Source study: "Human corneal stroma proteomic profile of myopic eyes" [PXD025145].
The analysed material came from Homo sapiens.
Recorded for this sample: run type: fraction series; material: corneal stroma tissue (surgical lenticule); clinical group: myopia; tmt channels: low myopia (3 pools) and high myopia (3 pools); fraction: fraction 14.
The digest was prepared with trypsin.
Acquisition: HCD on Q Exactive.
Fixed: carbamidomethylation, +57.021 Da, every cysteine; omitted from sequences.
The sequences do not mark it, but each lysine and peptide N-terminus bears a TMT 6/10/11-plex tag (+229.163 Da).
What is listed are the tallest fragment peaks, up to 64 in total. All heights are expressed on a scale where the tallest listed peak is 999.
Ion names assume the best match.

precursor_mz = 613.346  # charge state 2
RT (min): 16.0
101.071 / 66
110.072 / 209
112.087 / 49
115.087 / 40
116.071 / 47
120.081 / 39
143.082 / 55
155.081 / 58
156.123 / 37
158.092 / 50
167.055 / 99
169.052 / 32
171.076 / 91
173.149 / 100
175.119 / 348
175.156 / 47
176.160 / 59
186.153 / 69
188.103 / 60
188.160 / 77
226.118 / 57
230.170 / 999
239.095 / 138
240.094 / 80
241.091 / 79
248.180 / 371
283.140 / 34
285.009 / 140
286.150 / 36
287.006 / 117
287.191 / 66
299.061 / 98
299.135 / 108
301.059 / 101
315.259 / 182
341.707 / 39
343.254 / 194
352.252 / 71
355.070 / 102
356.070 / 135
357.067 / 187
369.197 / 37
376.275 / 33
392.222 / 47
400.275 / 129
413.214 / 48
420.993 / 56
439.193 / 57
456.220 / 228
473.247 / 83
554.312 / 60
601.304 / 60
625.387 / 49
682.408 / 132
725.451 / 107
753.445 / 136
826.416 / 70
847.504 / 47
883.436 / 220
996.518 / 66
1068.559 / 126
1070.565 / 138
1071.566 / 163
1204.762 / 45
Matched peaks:
230.170 cleaved tag
175.119 y1+
456.220 y4-NH3+
883.436 y9+
343.254 b1+
315.259 a1+
753.445 b6+
682.408 b5+
400.275 b2+
299.135 int. P[Oxidation]GQ
725.451 a6+
473.247 y4+
826.416 y8+
101.071 imm(Q)
601.304 y6+
158.092 y1-NH3+
625.387 b4+
112.087 imm(R-NH3)
286.150 y2-NH3+
283.140 int. GPQ
Plausible peptides:
1) LGPQGAP[Oxidation]GQR | 75%
Neutral mass: 1224.677 Da